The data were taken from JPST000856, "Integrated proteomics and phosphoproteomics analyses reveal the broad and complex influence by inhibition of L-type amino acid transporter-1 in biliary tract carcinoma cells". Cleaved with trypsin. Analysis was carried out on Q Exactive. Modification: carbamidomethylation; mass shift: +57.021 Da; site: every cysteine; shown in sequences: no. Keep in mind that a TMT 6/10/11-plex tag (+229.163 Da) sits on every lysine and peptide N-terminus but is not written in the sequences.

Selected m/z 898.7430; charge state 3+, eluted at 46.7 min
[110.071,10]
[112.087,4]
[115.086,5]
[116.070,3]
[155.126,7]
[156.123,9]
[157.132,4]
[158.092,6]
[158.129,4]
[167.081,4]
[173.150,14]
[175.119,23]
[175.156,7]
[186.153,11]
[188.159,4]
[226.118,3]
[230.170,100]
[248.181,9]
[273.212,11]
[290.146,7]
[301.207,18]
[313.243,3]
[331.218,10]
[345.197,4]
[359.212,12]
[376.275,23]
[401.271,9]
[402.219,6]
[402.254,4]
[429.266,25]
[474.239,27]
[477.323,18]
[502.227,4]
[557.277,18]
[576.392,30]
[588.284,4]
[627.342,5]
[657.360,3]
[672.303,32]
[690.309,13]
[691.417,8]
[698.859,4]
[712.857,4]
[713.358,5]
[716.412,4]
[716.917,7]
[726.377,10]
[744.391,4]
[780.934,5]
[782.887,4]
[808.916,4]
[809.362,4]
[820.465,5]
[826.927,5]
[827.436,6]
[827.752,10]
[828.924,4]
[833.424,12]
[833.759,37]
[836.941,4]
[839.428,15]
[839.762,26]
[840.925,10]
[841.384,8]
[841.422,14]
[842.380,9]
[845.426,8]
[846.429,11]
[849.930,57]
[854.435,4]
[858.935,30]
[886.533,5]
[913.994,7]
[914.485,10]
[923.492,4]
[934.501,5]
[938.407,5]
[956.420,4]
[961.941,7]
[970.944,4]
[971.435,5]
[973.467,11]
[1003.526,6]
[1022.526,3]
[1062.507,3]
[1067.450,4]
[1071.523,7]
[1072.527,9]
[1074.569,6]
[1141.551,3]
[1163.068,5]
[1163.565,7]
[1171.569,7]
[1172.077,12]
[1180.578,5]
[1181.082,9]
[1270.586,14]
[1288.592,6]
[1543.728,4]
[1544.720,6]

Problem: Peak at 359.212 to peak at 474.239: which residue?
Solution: With a residue mass of 115.027, aspartate (D) matches the gap of 115.027.

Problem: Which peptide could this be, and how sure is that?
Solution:
  EDT[Phospho]DHEEKAS[Phospho]NEDVTK (99%)

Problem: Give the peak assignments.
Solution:
110.071	imm. H
230.170	tag ion
331.218	a1
359.212	b1
376.275	y1
402.219	y5-17(2+)
474.239	b2
477.323	y2
557.277	b3-98
576.392	y3
672.303	b4-98
691.417	y4
712.857	b8-98(2+)
713.358	b8-98(2+) iso1
716.412	y9-98(2+)
780.934	y10-98(2+)
809.362	b5-98
820.465	y5
913.994	y12-98(2+)
934.501	y6
938.407	b6-98
1003.526	y7-98
1067.450	b7-98
1074.569	y8-98